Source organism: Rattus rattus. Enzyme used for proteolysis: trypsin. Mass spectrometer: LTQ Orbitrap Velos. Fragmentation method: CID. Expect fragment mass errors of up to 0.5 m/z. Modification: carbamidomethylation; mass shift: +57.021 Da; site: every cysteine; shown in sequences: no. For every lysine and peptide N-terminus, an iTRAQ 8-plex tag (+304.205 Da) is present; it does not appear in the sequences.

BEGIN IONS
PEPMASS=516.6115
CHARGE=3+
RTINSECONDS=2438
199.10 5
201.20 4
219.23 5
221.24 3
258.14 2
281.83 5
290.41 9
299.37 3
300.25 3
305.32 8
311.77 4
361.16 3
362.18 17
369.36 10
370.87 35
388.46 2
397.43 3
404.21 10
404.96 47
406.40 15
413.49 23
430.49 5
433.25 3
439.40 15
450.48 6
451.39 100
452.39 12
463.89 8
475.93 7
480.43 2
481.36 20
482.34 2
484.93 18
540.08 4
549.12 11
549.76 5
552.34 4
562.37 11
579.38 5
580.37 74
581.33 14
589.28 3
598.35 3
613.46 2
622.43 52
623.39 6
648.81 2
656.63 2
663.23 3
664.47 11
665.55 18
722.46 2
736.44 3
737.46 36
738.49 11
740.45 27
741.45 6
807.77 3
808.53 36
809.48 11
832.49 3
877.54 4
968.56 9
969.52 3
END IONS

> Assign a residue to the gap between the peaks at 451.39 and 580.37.
The peaks are 128.98 apart, matching glutamate (E) with residue mass 129.04.

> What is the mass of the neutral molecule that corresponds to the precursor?
Computed: 1546.813 Da. Method: (m/z − 1.00728) × 3.

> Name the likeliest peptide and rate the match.
GFLDACEK
How sure: probable

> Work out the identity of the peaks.
b(1)	362.18
b(4)++	369.36
y(3)++	370.87
b(5)++	404.96
y(4)++	406.40
y(1)	451.39
y(1) isotope	452.39
y(5)++	463.89
a(2)	481.36
b(6)++	484.93
b(7)++	549.12
y(2)-H2O	562.37
y(2)	580.37
y(2) isotope	581.33
b(3)	622.43
b(3) isotope	623.39
y(3)-H2O	722.46
b(4)	737.46
b(4) isotope	738.49
y(3)	740.45
y(3) isotope	741.45
b(5)	808.53
b(5) isotope	809.48
b(6)	968.56
b(6) isotope	969.52